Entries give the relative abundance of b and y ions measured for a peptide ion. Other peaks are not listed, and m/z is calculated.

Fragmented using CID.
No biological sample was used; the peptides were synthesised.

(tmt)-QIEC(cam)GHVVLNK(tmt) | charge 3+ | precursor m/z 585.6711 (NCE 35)
376.276 , 6 = y1 | 469.803 , 2 = y6(2+) | 471.313 , 2 = b2 | 477.737 , 100 = b6(2+) | 490.319 , 23 = y2 |
527.271 , 62 = b7(2+) | 576.805 , 20 = b8(2+) | 578.329 , 3 = y8(2+) | 600.355 , 5 = b3 | 603.403 , 33 = y3 |
633.347 , 8 = b9(2+) | 690.369 , 6 = b10(2+) | 699.392 , 1 = y10(2+) | 702.471 , 47 = y4 | 760.386 , 3 = b4 |
801.540 , 12 = y5 | 817.408 , 10 = b5 | 954.466 , 3 = b6

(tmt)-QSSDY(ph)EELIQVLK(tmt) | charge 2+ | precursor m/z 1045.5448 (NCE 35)
358.229 , 10 = b1 | 376.276 , 96 = y1 | 445.261 , 10 = b2 | 471.831 , 14 = y6(2+) | 489.360 , 43 = y2 |
532.293 , 8 = b3 | 536.352 , 3 = y7(2+) | 588.428 , 29 = y3 | 647.320 , 54 = b4 | 716.487 , 59 = y4 |
722.389 , 1 = y9(2+) | 823.418 , 12 = y11(2+) | 829.571 , 23 = y5 | 866.934 , 15 = y12(2+) | 890.349 , 14 = b5 |
942.655 , 44 = y6 | 1019.392 , 100 = b6 | 1071.698 , 18 = y7 | 1148.435 , 56 = b7 | 1200.740 , 7 = y8 |
1261.519 , 33 = b8 | 1374.603 , 39 = b9 | 1443.770 , 32 = y9 | 1502.661 , 20 = b10 | 1558.797 , 7 = y10 |
1601.730 , 18 = b11 | 1645.829 , 15 = y11 | 1714.814 , 35 = b12 | 1732.861 , 15 = y12

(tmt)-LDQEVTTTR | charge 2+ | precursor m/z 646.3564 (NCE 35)
276.167 , 2 = y2 | 343.254 , 14 = b1 | 377.214 , 3 = y3 | 458.281 , 100 = b2 | 475.233 , 1 = y8(2+) |
478.262 , 7 = y4 | 577.330 , 37 = y5 | 586.340 , 10 = b3 | 706.373 , 6 = y6 | 715.382 , 52 = b4 |
814.451 , 32 = b5 | 834.432 , 84 = y7 | 915.498 , 18 = b6 | 949.458 , 30 = y8 | 1016.546 , 8 = b7 |
1117.594 , 8 = b8

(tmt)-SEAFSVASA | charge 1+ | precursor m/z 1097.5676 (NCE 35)
317.202 , 1 = b1 | 446.245 , 16 = b2 | 517.282 , 20 = b3 | 664.350 , 36 = b4 | 751.382 , 61 = b5 |
850.451 , 73 = b6 | 921.488 , 100 = b7 | 1008.520 , 49 = b8

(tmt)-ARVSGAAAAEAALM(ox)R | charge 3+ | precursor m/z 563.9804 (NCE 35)
421.756 , 33 = b7(2+) | 457.308 , 67 = b2 | 492.793 , 67 = b9(2+) | 557.314 , 33 = b10(2+) | 577.313 , 33 = y5 |
592.833 , 67 = b11(2+) | 628.351 , 100 = b12(2+) | 684.893 , 67 = b13(2+)

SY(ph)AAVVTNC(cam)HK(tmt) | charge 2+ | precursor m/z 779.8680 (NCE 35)
331.069 , 10 = b2 | 376.276 , 35 = y1 | 402.106 , 17 = b3 | 444.732 , 10 = y5(2+) | 473.143 , 26 = b4 |
494.266 , 12 = y6(2+) | 513.335 , 19 = y2 | 543.800 , 21 = y7(2+) | 572.212 , 21 = b5 | 579.319 , 19 = y8(2+) |
592.234 , 5 = b10(2+) | 614.837 , 29 = y9(2+) | 671.280 , 9 = b6 | 673.365 , 28 = y3 | 736.352 , 43 = y10(2+) |
772.328 , 75 = b7 | 787.408 , 13 = y4 | 886.371 , 3 = b8 | 888.456 , 100 = y5 | 987.524 , 76 = y6 |
1046.401 , 4 = b9 | 1086.593 , 8 = y7 | 1157.630 , 2 = y8 | 1183.460 , 10 = b10

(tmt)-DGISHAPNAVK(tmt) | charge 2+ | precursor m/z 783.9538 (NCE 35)
345.197 , 73 = b1 | 376.276 , 27 = y1 | 402.219 , 5 = b2 | 475.344 , 9 = y2 | 515.303 , 10 = b3 |
526.806 , 2 = y8(2+) | 546.381 , 10 = y3 | 596.320 , 2 = b10(2+) | 602.335 , 12 = b4 | 611.859 , 14 = y10(2+) |
660.424 , 4 = y4 | 739.394 , 32 = b5 | 757.477 , 100 = y5 | 810.431 , 49 = b6 | 828.514 , 33 = y6 |
907.484 , 1 = b7 | 965.573 , 14 = y7 | 1021.526 , 3 = b8 | 1052.605 , 16 = y8 | 1092.564 , 8 = b9 |
1165.689 , 2 = y9 | 1191.632 , 21 = b10 | 1222.711 , 96 = y10

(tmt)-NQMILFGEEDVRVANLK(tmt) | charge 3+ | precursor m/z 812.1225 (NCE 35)
344.213 , 4 = b1 | 376.276 , 16 = y1 | 465.308 , 4 = y6(2+) | 472.272 , 6 = b2 | 489.360 , 7 = y2 |
514.843 , 100 = y7(2+) | 572.356 , 19 = y8(2+) | 603.403 , 12 = y3 | 636.877 , 11 = y9(2+) | 674.440 , 8 = y4 |
701.399 , 2 = y10(2+) | 716.396 , 11 = b4 | 729.909 , 9 = y11(2+) | 773.508 , 11 = y5 | 803.444 , 16 = y12(2+) |
829.480 , 7 = b5 | 831.430 , 4 = b12(2+) | 859.986 , 7 = y13(2+) | 880.964 , 2 = b13(2+) | 916.482 , 10 = b14(2+) |
929.609 , 2 = y6 | 973.504 , 4 = b15(2+) | 976.549 , 8 = b6 | 982.048 , 7 = y15(2+) | 1028.678 , 4 = y7 |
1030.046 , 3 = b16(2+) | 1033.570 , 3 = b7 | 1046.077 , 8 = y16(2+) | 1143.705 , 1 = y8 | 1162.613 , 6 = b8 |
1291.655 , 2 = b9 | 1406.682 , 30 = b10 | 1505.751 , 2 = b11

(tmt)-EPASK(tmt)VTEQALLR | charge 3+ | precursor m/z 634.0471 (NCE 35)
359.213 , 22 = b1 | 456.266 , 1 = b2 | 472.324 , 4 = y4 | 486.300 , 12 = b5(2+) | 527.303 , 2 = b3 |
535.834 , 12 = b6(2+) | 586.358 , 7 = b7(2+) | 600.383 , 10 = y5 | 614.335 , 3 = b4 | 643.903 , 2 = y9(2+) |
650.879 , 16 = b8(2+) | 687.419 , 5 = y10(2+) | 714.909 , 17 = b9(2+) | 722.938 , 2 = y11(2+) | 729.425 , 3 = y6 |
750.427 , 42 = b10(2+) | 771.464 , 100 = y12(2+) | 806.969 , 34 = b11(2+) | 830.473 , 5 = y7 | 863.511 , 24 = b12(2+) |
929.541 , 2 = y8

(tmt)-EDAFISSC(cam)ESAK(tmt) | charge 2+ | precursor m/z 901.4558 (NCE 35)
359.213 , 20 = b1 | 376.276 , 24 = y1 | 447.313 , 11 = y2 | 474.240 , 100 = b2 | 534.345 , 37 = y3 |
545.277 , 33 = b3 | 663.387 , 16 = y4 | 692.345 , 81 = b4 | 805.429 , 60 = b5 | 823.418 , 34 = y5 |
910.450 , 25 = y6 | 979.493 , 11 = b7 | 997.482 , 95 = y7 | 1110.566 , 56 = y8 | 1139.524 , 5 = b8 |
1257.635 , 35 = y9 | 1268.567 , 30 = b9 | 1328.672 , 68 = y10 | 1355.599 , 8 = b10 | 1426.636 , 13 = b11 |
1443.699 , 19 = y11

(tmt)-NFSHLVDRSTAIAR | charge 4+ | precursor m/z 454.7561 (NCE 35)
175.119 , 3 = y1 | 246.156 , 2 = y2 | 344.213 , 28 = b1 | 358.190 , 40 = b4(2+) | 367.884 , 1 = y10(3+) |
387.733 , 17 = y7(2+) | 400.223 , 7 = b8(3+) | 413.570 , 24 = y11(3+) | 414.732 , 16 = b5(2+) | 429.233 , 2 = b9(3+) |
430.277 , 4 = y4 | 442.581 , 6 = y12(3+) | 445.246 , 8 = y8(2+) | 462.916 , 3 = b10(3+) | 464.266 , 3 = b6(2+) |
486.595 , 3 = b11(3+) | 491.282 , 12 = b2 | 494.780 , 50 = y9(2+) | 521.780 , 7 = b7(2+) | 524.289 , 5 = b12(3+) |
531.325 , 5 = y5 | 547.969 , 12 = b13(3+) | 551.322 , 100 = y10(2+) | 578.314 , 28 = b3 | 599.830 , 3 = b8(2+) |
618.357 , 4 = y6 | 619.852 , 21 = y11(2+) | 663.368 , 2 = y12(2+) | 715.372 , 7 = b4 | 729.389 , 3 = b11(2+) |
785.931 , 1 = b12(2+)